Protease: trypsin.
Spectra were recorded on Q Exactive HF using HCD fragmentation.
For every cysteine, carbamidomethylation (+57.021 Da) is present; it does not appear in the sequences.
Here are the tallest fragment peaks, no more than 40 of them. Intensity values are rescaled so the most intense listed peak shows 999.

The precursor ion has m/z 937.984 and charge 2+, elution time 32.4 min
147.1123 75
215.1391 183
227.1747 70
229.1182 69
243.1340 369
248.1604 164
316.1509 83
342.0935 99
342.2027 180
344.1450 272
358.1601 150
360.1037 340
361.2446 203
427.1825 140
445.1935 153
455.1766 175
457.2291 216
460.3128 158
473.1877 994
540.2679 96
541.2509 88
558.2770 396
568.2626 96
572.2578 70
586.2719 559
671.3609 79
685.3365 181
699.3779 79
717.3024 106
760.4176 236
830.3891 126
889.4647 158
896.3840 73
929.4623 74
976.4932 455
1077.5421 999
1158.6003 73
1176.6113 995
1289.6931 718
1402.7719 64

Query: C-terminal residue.
Lysine, written K.

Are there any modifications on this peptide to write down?
Negative.

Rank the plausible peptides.
IEDDIIVTSEGNEVITK
Conf.: 0.99
Next best: none

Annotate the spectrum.
147.1123 -> y1; 215.1391 -> a2; 227.1747 -> II internal; 229.1182 -> DI internal; 243.1340 -> b2; 248.1604 -> y2; 342.0935 -> EDD-H2O internal; 342.2027 -> DII internal; 344.1450 -> DDI internal; 358.1601 -> b3; 360.1037 -> EDD internal; 361.2446 -> y3; 445.1935 -> a4; 455.1766 -> b4-H2O; 457.2291 -> DDII internal; 460.3128 -> y4; 473.1877 -> b4; 558.2770 -> a5; 568.2626 -> b5-H2O; 586.2719 -> b5; 760.4176 -> y7; 889.4647 -> y8; 929.4623 -> precursor-NH3^2+; 976.4932 -> y9; 1077.5421 -> y10; 1158.6003 -> y11-H2O; 1176.6113 -> y11; 1289.6931 -> y12; 1402.7719 -> y13